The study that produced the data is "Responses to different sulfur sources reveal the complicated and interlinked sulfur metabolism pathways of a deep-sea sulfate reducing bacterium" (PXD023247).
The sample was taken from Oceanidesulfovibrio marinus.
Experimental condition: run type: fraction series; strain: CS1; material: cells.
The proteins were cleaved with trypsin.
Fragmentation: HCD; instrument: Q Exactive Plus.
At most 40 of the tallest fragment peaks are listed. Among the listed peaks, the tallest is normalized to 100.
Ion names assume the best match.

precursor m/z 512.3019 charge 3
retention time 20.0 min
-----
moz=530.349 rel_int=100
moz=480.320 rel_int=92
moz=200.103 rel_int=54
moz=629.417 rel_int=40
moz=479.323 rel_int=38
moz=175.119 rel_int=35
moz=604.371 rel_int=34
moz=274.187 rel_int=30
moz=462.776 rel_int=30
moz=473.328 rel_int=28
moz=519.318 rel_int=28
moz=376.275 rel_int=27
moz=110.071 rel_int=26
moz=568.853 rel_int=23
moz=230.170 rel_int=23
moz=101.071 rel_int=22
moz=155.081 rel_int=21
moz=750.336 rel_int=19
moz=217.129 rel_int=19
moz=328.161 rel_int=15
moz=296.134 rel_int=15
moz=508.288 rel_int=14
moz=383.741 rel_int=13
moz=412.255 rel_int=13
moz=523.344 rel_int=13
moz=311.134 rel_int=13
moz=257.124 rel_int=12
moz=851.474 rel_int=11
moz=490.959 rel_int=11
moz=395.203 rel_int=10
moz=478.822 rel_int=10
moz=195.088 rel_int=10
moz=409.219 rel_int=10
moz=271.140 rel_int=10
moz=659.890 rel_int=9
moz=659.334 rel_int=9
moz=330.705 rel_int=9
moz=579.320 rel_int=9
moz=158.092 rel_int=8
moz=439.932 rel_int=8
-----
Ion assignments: 376.275 is y1, 473.328 is y2, 530.349 is y3, 629.417 is y4, 383.741 is y5 2+, 412.255 is y6 2+, 462.776 is y7 2+, 519.318 is y8 2+, 568.853 is y9 2+, 604.371 is y10 2+, 200.103 is b3, 328.161 is b4, 659.890 is y11-NH3 2+, 311.134 is b4-NH3, 101.071 is a2, 155.081 is GP internal, 195.088 is GH internal, 257.124 is GAQ internal, 271.140 is AQA internal, 296.134 is TGH internal, 395.203 is TGHV internal, 409.219 is ITGH internal, 110.071 is immonium H, 230.170 is whole tag
Top hit: AGAQAVITGHVGPK(tmt)
Estimated confidence: 0.99
Calculated monoisotopic mass: 1533.8830 Da
Error: +0.6 ppm
Explained intensity: 64%
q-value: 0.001
Organism: Oceanidesulfovibrio marinus